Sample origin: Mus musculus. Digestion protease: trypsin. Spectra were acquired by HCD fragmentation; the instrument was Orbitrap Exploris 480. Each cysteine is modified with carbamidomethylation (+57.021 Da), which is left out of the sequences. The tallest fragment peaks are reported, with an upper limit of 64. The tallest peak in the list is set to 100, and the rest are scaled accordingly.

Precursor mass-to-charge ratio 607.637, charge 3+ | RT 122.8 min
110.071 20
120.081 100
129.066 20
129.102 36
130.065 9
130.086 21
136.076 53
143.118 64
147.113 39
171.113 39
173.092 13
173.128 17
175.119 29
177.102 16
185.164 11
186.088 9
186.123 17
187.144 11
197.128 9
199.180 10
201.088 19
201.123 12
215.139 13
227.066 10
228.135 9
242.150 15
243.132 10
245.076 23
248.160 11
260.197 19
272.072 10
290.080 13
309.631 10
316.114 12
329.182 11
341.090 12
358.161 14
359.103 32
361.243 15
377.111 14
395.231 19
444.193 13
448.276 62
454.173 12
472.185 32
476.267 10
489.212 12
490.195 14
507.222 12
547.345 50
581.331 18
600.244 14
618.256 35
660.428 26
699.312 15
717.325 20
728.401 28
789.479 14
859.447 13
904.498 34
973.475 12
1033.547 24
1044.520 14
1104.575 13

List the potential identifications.
ECSLQVAEDELVSTLK, probability 99%

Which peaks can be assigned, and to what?
y(1) 147.113, y(2) 260.197, y(3) 361.243, y(4) 448.276, y(5) 547.345, y(6) 660.428, y(7) 789.479, y(8) 904.498, y(9) 1033.547, y(10) 1104.575, b(2) 290.080, b(3) 377.111, b(4) 490.195, b(5) 618.256, b(6) 717.325, y(1)-H2O 129.102, y(1)-NH3 130.086, b(2)-H2O 272.072, b(3)-H2O 359.103, b(4)-H2O 472.185, b(5)-H2O 600.244, b(6)-H2O 699.312, int. AED 316.114, int. SLQ 329.182, int. DEL 358.161, int. CSLQ 489.212

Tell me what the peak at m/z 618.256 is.
It is b(5) at m/z 618.256: the first 5 residues (ECSLQ), charge 1+.

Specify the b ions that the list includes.
b2, b3, b4, b5 and b6.

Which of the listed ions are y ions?
y1, y2, y3, y4, y5, y6, y7, y8, y9 and y10.

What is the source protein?
Ubiquitin-like protein 4A (Ubl4a, P21126), residues 12 to 27; it is shared, with other genes numbering 2.